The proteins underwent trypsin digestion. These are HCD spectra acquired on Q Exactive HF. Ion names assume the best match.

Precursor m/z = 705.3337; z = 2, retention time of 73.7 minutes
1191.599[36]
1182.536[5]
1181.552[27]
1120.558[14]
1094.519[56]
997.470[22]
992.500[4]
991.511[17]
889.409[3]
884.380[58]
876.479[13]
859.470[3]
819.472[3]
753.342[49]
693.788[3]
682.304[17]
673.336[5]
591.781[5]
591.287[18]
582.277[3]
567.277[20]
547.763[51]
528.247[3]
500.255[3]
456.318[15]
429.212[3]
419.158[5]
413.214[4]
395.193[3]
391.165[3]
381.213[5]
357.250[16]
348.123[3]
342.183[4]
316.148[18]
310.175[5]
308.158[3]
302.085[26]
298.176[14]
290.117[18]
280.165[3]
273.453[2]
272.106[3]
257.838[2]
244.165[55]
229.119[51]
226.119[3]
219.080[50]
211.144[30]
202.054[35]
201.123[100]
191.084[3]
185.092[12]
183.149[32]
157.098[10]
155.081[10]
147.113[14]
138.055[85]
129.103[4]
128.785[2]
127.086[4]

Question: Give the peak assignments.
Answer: {"129.103": "y(1)-H2O", "147.113": "y(1)", "157.098": "internal SP-CO", "183.149": "internal PL-CO", "185.092": "internal SP", "201.123": "a(2)", "211.144": "internal PL", "229.119": "b(2)", "280.165": "internal ISP-H2O", "298.176": "internal ISP", "310.175": "y(2)", "316.148": "b(3)", "342.183": "internal PLM", "381.213": "y(3)", "395.193": "b(4)-H2O", "528.247": "internal PLMAD", "547.763": "y(10)++", "567.277": "y(5)", "582.277": "y(11)-H2O++", "682.304": "y(6)", "753.342": "y(7)", "884.380": "y(8)", "997.470": "y(9)", "1094.519": "y(10)", "1181.552": "y(11)"}

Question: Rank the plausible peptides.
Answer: DISPLMADGEAYK
Est. probability: 0.99
Looks chimeric with: AM(+15.99)AEDGTFDVLPK (2+, m/z 705.33): b(2) 219.080, y(2) 244.165, b(3) 290.117, y(3) 357.250, b(4) 419.158, y(4) 456.318, y(8) 876.479, y(9) 991.511, y(10) 1120.558